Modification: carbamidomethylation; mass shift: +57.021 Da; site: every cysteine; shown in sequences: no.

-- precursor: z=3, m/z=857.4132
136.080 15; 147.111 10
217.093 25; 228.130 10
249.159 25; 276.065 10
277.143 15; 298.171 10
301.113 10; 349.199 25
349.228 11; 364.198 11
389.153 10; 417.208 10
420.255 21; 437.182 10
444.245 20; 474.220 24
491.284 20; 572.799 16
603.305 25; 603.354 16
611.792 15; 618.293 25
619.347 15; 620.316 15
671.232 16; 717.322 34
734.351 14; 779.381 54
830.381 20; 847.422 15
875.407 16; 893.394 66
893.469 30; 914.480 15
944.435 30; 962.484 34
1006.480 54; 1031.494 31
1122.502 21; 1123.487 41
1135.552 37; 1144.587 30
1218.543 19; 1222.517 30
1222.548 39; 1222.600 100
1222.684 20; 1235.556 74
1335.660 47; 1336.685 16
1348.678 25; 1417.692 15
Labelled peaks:
147.11 → y(1)+ +K
491.28 → y(5)+
619.35 → y(6)+ +Q
779.38 → y(7)+ +C
1006.48 → y(9)+ +LN
1135.55 → y(10)+ +E
611.79 → y(11)++ +S
1335.66 → y(12)+ +I
734.35 → b(7)+
847.42 → b(8)+ +L
1122.50 → b(10)+ +DC
1235.56 → b(11)+ +I
1348.68 → b(12)+ +I
875.41 → y(8)-H2O+
417.21 → b(4)-H2O+
717.32 → b(7)-NH3+
944.44 → b(9)-H2O+
1218.54 → b(11)-NH3+
1417.69 → b(13)-H2O+
249.16 → a(2)+
276.07 → internal DC
389.15 → internal LDC
Proposed sequence: LYSANANLDCIISELNCQAATTK (99%)
Mass error: +1.0 ppm | Matched intensity: 42%

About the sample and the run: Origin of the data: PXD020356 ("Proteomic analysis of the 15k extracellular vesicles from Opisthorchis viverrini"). Sample organism: Opisthorchis viverrini. Experimental condition: material: extracellular vesicles pelleting at 15,000 g (microvesicles); extract: EV cargo (luminal) proteins. For digestion, trypsin was used. The instrument in this experiment was TripleTOF 6600.